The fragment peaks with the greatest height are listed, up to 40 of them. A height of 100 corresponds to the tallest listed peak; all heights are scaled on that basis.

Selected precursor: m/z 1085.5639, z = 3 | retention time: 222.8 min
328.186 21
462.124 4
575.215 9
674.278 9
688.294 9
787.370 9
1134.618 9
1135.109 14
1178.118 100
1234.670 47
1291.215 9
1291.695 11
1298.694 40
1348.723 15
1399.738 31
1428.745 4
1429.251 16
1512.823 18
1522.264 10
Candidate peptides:
1) LVDAC(cam)DLISNDATLQIITPKDEEGLEIIR (90%)
Modifications: carbamidomethylation on C5
Calculated mass: 3253.6752 Da
Error: -1.6 ppm
Explained intensity: 81%
Cleavages seen: 10 of 28
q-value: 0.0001
Source protein: Threonine--tRNA ligase (thrS, Q88K27)
Position in protein: 44-72
Species: Pseudomonas putida
Order taken from the database: L1-D3, N10-I16, P19-R29
Ions assigned:
- 1178.118: y21^2+
- 1234.670: y22^2+
- 1298.694: y11
- 1399.738: y12
- 328.186: b3
- 1512.823: y13
- 1348.723: y24^2+
- 1134.618: y20^2+
- 787.370: b7
- 674.278: b6
- 1291.215: y23^2+
- 1428.745: y25^2+

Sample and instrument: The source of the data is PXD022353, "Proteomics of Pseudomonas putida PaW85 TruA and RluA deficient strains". Origin (species): Pseudomonas putida KT2440. Recorded for this sample: strain: PaW85 (KT2440 isogenic); material: whole cells; genotype: wild type; medium: M9 glucose + casamino acids; time: mid-log phase. Digestion: trypsin. Which instrument? LTQ Orbitrap XL.